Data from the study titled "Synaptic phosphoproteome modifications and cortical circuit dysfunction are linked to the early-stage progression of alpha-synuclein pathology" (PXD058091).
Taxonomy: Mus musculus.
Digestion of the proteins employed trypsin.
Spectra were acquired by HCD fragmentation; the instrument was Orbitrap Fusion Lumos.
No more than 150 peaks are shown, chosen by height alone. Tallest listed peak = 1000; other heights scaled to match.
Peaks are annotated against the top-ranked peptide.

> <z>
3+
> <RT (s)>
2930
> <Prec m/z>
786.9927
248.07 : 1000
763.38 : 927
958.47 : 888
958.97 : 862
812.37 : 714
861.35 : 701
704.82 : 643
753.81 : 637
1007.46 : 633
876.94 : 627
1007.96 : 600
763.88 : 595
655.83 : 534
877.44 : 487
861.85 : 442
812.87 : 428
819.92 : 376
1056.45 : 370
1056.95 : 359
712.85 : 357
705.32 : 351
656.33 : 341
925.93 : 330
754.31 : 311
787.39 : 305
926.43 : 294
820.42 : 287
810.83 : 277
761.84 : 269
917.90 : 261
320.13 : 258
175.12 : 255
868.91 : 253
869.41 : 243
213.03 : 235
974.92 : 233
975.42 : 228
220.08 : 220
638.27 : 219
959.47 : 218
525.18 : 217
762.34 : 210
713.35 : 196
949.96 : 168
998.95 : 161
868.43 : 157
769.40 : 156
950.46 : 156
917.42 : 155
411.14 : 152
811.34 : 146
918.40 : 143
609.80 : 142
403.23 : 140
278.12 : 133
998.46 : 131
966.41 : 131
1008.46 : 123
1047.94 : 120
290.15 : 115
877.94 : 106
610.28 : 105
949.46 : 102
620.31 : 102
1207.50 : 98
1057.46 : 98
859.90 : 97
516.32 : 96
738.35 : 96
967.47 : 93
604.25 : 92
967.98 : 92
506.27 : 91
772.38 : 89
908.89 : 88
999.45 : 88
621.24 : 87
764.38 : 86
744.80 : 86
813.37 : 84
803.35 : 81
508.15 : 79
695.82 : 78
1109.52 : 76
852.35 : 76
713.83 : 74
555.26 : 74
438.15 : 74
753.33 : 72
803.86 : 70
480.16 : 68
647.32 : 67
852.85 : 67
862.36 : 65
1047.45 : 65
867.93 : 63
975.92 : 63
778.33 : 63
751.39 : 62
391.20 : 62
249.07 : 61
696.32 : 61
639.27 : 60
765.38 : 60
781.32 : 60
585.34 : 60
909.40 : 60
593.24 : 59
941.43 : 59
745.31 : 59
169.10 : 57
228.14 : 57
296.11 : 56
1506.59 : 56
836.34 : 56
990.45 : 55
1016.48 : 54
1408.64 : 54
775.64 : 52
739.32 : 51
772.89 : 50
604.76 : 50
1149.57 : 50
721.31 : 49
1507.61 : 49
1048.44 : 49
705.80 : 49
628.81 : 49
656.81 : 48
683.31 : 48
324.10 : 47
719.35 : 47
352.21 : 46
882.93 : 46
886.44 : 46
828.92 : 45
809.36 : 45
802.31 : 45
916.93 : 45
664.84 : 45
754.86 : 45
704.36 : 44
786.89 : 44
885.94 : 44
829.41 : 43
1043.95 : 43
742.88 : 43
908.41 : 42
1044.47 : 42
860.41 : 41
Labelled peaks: 248.07: b2; 812.37: y15-H3PO4++; 861.35: y15++; 704.82: y13-H3PO4++; 753.81: y13++; 1007.46: y18-H3PO4++; 1007.96: y18-H3PO4++ M+1; 861.85: y15++ M+1; 812.87: y15-H3PO4++ M+1; 1056.45: y18++; 1056.95: y18++ M+1; 705.32: y13-H3PO4++ M+1; 925.93: y17-H3PO4++; 754.31: y13++ M+1; 926.43: y17-H3PO4++ M+1; 810.83: y14++; 761.84: y14-H3PO4++; 917.90: y16++; 175.12: y1; 868.91: y16-H3PO4++; 869.41: y16-H3PO4++ M+1; 974.92: y17++; 975.42: y17++ M+1; 220.08: a2; 638.27: b5; 525.18: b4; 762.34: y14-H3PO4++ M+1; 411.14: b3; 811.34: y14++ M+1; 918.40: y16++ M+1; 403.23: y3; 278.12: internal-YN; 966.41: y17-NH3++; 1008.46: y18-H3PO4++ M+2; 1047.94: y18-NH3++; 290.15: y2; 1207.50: y10; 516.32: y4; 604.25: y10++; 908.89: y16-H2O++; 621.24: b5-NH3; 744.80: y13-H2O++; 813.37: y15-H3PO4++ M+2; 508.15: b4-NH3; 1109.52: y10-H3PO4; 852.35: y15-H2O++; 555.26: y10-H3PO4++; 438.15: internal-C[Carbamidomethyl]YN; 852.85: y15-H2O++ M+1; 862.36: y15++ M+2; 1047.45: y18-H2O++; 975.92: y17++ M+2; 391.20: internal-YNL; 249.07: b2 M+1; 639.27: b5 M+1; 585.34: y5-H3PO4; 228.14: internal-NL; 296.11: internal-C[Carbamidomethyl]Y-CO; 836.34: b7-NH3; 1408.64: y13-H3PO4; 739.32: b6; 604.76: y10++ M+1; 1048.44: y18-NH3++ M+1; 683.31: y5; 324.10: internal-C[Carbamidomethyl]Y; 809.36: y7-H3PO4; 802.31: y14-NH3++
Proposed peptide: SC[Carbamidomethyl]YNLTNPSDSGRGS[Phospho]S[Phospho]LLDR - medium, 80%; alternatively SC[Carbamidomethyl]YNLTNPSDS[Phospho]GRGSS[Phospho]LLDR - very low, 15%
Source protein: Tetratricopeptide repeat protein 7B (Ttc7b, E9Q6P5); Protein positions: 615-634; Organism: Mus musculus; Neutral mass: 2357.956 Da